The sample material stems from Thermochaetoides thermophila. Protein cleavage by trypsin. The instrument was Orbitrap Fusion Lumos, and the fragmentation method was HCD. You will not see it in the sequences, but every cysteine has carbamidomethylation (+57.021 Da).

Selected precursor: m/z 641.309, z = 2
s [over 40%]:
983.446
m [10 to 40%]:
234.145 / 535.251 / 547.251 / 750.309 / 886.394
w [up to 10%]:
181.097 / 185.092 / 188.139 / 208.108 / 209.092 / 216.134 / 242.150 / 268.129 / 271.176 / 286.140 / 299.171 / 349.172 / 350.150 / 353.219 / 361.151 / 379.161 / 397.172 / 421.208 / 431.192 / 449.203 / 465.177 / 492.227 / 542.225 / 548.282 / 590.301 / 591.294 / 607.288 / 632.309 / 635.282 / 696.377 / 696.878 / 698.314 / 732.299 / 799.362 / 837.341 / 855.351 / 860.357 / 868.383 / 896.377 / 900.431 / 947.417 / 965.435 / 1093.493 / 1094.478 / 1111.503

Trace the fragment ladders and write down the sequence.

The 2+ precursor ion, m/z 641.309, has neutral mass 1280.603 Da.

y series, C-terminal end first, starting from the mass of water plus a proton (19.018):
y2 234.145: +215.127 = a gap, perhaps K + S
y3 349.172: +115.027 = D
y4 535.251: +186.079 = W
y5 698.314: +163.063 = Y
y6 799.362: +101.048 = T
y7 886.394: +87.032 = S
y8 983.446: +97.052 = P
y9 1111.503: +128.057 = Q
From: last y ion; to: whole peptide (MH+); difference: 170.11 = a gap, perhaps A + V, or G + L/I

Partial sequence: <170.11>QPSTYWD<215.127>.

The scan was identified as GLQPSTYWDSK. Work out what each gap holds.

170.11 = GL (calculated 170.106)
215.127 = SK (calculated 215.127)
Calculated mass 1280.604 Da; observed 1280.603 Da.

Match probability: 0.99
Fragment annotation: [(983.446, "y8"), (547.251, "y9-18^2+"), (535.251, "y4"), (234.145, "y2"), (886.394, "y7"), (750.309, "int. PSTYWD"), (698.314, "y5"), (299.171, "b3"), (1094.478, "y9-17"), (965.435, "y8-18"), (349.172, "y3"), (799.362, "y6"), (492.227, "y8^2+"), (449.203, "int. PSTY"), (635.282, "int. PSTYW"), (268.129, "int. PST-18"), (271.176, "a3"), (286.140, "int. PST"), (1093.493, "y9-18"), (868.383, "y7-18"), (216.134, "y2-18"), (1111.503, "y9"), (465.177, "int. YWD"), (632.309, "parent-18^2+"), (242.150, "int. LQ"), (185.092, "int. PS"), (350.150, "int. YW")]